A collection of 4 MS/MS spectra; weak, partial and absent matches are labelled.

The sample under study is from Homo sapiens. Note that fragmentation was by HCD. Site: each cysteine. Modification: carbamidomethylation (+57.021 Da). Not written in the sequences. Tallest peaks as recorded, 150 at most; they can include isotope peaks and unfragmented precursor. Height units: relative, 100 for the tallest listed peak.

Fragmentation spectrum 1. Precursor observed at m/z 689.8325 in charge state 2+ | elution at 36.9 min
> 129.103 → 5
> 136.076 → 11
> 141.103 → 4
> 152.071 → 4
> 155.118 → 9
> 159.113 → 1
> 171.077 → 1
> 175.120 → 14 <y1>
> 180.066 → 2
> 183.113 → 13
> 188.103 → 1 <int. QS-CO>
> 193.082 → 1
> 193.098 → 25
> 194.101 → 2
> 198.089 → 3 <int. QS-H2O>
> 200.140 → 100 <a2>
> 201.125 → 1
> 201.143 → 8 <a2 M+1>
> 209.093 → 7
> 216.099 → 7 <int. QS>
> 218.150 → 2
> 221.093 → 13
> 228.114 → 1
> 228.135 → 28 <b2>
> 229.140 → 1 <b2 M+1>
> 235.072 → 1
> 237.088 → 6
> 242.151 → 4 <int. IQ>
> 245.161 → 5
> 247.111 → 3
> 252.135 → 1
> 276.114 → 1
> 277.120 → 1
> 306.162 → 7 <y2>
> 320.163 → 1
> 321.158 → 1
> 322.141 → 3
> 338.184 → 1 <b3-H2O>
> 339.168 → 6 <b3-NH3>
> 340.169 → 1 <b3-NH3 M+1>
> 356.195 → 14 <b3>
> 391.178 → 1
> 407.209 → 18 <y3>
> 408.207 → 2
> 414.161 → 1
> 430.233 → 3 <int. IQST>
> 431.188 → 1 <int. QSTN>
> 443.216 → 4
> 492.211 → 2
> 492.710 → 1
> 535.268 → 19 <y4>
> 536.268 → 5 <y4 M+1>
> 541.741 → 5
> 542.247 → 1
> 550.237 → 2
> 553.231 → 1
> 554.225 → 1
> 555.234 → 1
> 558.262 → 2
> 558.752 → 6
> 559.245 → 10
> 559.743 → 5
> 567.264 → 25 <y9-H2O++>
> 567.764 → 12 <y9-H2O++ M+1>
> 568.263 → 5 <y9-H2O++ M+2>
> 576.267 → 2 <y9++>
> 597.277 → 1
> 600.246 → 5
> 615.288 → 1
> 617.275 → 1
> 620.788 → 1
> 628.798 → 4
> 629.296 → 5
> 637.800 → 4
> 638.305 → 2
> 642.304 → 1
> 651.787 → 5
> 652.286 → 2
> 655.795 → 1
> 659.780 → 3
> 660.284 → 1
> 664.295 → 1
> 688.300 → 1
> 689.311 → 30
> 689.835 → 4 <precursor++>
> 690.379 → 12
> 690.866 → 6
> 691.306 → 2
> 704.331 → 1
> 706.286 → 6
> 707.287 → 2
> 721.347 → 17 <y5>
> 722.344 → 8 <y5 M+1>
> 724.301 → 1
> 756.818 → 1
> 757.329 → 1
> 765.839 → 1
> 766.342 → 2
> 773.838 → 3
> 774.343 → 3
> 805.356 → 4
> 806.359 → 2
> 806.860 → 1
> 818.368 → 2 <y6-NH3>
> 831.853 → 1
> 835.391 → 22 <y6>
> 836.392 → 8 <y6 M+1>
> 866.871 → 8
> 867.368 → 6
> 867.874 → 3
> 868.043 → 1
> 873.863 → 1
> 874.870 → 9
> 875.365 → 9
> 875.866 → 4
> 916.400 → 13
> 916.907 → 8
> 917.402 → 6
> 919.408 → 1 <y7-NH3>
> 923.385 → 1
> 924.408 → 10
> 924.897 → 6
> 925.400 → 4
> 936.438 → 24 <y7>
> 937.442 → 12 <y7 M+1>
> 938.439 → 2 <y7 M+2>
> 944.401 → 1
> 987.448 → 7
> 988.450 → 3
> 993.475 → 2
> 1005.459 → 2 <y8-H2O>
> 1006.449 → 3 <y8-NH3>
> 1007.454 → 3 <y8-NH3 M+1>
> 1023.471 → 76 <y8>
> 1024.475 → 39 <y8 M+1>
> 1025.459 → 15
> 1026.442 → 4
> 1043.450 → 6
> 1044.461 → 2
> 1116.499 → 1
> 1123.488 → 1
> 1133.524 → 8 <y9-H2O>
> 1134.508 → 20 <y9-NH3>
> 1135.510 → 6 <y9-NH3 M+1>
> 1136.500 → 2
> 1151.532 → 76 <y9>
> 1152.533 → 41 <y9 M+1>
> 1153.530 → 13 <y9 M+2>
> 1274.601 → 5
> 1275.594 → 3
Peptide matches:
1. NIQSTNWQTMR (99%)
PTMs: none

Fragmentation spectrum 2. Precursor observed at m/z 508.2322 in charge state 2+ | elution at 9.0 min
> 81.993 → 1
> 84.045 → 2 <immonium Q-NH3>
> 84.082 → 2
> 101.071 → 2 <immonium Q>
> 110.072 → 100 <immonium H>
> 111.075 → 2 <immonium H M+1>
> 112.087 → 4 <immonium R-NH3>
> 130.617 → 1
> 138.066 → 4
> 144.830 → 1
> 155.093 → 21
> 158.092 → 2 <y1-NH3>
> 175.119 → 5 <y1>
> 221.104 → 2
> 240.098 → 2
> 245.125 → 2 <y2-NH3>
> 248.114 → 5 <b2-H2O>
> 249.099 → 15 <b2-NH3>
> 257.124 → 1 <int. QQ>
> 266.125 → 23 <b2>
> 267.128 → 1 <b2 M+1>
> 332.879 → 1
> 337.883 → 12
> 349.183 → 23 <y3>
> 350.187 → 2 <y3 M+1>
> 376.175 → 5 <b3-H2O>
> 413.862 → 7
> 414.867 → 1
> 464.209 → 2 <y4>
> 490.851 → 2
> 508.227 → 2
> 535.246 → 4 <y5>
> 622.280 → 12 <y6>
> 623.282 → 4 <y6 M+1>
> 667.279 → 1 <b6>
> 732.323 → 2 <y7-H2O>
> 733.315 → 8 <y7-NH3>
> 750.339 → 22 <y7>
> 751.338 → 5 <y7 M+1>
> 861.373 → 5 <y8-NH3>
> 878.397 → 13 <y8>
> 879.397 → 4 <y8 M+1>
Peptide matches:
1. HQQSADSSR (99%)
PTMs: none

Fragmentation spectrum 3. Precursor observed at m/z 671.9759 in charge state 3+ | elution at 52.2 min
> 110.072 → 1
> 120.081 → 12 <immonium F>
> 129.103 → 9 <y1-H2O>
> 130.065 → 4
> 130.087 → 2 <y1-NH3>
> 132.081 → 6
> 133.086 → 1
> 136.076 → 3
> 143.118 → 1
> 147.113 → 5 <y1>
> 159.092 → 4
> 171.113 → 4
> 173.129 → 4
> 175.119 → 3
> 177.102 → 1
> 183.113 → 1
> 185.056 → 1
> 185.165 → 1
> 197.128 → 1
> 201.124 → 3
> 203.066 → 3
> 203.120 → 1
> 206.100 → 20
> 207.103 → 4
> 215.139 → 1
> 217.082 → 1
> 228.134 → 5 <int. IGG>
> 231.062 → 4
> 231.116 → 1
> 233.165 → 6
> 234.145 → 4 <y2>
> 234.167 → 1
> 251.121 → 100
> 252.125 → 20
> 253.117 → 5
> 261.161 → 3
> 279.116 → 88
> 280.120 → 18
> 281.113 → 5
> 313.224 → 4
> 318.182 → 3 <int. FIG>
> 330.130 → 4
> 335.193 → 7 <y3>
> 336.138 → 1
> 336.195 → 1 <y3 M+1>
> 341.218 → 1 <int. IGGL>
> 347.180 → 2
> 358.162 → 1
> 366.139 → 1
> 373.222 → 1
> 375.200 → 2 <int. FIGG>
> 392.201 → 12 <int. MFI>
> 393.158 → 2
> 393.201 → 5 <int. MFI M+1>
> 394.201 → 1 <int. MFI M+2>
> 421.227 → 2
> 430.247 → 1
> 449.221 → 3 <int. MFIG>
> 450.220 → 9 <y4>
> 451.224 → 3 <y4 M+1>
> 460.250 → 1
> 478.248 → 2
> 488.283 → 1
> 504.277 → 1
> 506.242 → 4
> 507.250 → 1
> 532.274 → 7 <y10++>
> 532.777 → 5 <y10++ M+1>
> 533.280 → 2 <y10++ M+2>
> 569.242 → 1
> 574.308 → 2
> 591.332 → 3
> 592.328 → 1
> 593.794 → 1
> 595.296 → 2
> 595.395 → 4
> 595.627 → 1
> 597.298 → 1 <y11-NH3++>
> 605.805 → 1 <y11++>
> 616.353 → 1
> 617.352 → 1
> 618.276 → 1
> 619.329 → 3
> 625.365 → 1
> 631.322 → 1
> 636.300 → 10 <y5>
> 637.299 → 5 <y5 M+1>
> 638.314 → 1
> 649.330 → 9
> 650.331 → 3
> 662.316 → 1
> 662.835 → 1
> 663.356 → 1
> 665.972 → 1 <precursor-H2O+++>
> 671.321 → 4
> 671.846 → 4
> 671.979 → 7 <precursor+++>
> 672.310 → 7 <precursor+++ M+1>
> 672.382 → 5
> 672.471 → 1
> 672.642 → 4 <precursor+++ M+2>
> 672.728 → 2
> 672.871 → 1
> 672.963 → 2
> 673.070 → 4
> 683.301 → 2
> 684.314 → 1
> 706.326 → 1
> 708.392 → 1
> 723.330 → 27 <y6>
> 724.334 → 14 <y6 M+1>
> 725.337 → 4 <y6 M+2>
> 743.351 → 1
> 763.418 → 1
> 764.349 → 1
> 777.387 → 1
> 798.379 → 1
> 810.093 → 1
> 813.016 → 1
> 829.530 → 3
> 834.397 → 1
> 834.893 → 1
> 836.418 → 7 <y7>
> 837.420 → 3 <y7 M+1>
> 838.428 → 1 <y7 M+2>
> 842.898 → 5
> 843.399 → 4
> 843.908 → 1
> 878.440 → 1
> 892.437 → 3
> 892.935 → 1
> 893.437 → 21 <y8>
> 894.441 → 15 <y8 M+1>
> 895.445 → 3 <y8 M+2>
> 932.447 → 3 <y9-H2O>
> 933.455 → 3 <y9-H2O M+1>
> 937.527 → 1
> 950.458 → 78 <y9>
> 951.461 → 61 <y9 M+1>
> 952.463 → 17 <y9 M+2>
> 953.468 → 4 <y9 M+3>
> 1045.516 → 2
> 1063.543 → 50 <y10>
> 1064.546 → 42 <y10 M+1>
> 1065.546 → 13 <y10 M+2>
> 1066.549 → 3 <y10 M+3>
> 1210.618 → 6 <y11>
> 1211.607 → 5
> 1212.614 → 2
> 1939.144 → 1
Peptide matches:
1. Q[+0.9840]QDDGKMFIGGLSWDTSK (70%)
2. QQ[+0.9840]DDGKMFIGGLSWDTSK (15%)
The peaks do not settle the modification site.

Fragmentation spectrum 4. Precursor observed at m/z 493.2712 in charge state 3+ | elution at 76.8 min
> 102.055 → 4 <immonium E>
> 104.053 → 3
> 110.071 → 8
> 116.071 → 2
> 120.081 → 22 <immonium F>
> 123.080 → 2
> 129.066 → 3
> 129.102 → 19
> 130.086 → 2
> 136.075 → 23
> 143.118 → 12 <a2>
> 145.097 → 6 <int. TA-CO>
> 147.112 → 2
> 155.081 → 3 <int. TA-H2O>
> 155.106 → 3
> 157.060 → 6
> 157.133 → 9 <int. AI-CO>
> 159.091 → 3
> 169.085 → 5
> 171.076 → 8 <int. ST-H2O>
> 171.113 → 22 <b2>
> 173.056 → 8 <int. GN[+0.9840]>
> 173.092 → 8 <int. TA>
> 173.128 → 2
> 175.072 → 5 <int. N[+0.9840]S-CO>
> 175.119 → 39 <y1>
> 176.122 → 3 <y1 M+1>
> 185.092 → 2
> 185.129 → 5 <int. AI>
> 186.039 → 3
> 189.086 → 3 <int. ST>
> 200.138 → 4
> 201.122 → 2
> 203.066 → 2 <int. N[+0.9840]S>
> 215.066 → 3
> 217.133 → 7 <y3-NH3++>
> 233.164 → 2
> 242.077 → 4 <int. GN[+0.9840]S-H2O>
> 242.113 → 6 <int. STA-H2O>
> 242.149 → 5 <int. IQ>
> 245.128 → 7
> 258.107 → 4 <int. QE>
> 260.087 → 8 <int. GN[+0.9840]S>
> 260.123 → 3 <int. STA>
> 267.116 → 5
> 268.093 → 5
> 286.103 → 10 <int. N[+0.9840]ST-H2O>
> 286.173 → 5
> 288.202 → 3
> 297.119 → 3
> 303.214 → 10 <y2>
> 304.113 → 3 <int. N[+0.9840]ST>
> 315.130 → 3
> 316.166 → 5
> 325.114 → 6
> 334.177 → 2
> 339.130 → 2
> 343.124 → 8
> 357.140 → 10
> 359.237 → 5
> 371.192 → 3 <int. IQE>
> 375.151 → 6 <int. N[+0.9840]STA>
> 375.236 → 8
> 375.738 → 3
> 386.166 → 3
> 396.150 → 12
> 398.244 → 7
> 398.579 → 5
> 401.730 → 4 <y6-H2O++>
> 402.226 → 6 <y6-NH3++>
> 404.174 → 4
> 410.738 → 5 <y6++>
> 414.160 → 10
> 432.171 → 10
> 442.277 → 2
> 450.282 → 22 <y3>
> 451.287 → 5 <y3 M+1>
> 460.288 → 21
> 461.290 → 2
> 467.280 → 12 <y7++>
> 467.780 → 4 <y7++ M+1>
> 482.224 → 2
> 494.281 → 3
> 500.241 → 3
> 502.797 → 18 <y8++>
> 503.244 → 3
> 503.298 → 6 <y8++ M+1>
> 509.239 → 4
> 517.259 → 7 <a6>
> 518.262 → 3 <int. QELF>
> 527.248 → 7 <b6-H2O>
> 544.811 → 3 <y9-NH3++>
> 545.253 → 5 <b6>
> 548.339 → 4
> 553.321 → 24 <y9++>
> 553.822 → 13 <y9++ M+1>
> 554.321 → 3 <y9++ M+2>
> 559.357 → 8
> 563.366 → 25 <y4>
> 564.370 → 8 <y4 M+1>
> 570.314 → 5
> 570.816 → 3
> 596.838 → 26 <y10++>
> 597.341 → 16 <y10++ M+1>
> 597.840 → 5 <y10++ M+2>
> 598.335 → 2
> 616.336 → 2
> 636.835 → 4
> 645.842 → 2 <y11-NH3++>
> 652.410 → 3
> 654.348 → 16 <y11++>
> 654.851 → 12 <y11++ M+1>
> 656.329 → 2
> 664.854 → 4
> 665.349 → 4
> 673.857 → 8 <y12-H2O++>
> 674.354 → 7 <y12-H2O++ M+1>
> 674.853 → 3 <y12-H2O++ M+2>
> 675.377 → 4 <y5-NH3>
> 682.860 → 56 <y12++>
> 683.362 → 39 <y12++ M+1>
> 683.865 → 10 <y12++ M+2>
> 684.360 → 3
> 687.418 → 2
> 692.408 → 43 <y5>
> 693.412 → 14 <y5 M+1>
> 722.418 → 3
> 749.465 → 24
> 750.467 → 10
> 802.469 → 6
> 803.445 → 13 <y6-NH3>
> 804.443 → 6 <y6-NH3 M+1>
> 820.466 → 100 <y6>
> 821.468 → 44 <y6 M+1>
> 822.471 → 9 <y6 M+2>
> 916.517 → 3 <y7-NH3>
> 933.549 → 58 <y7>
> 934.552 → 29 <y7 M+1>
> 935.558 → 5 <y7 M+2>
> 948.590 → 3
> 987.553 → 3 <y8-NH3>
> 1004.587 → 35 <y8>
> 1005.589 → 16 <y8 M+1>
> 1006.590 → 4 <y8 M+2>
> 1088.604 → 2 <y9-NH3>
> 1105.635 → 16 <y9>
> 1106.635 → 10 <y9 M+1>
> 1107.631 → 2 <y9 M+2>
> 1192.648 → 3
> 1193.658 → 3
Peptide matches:
1. IGN[+0.9840]STAIQELFKR (99%)
PTMs: deamidation on N3